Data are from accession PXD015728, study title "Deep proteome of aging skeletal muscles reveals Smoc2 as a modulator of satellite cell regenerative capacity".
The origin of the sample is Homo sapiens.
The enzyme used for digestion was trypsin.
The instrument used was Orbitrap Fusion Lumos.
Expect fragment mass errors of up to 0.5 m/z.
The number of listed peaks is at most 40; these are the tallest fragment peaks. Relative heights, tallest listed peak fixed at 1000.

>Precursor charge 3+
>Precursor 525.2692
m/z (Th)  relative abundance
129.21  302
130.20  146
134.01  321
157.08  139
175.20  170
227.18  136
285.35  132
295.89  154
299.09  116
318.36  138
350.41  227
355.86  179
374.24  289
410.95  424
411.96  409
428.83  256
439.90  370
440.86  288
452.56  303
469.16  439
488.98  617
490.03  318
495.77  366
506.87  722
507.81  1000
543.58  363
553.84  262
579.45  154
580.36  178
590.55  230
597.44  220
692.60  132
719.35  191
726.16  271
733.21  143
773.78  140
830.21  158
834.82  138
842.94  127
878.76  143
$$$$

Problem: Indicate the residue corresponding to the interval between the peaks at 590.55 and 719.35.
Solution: Measured gap 128.80 versus residue mass 129.04: a match to glutamate (E).

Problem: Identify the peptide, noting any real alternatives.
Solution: QRLAQEEESEAKR (0.99)

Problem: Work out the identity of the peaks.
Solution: y1 at 175.20 | y3 at 374.24 | y5 at 590.55 | y5++ at 295.89 | y6 at 719.35 | y8++ at 488.98 | b4 at 469.16 | b5 at 597.44 | b5++ at 299.09 | y1-H2O at 157.08 | b2 or y2-H2O at 285.35 | b5-NH3 or y10-NH3++ at 580.36

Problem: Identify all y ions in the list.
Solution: y1, y3, y5, y6 and y8.

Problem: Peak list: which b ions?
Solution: b4 and b5.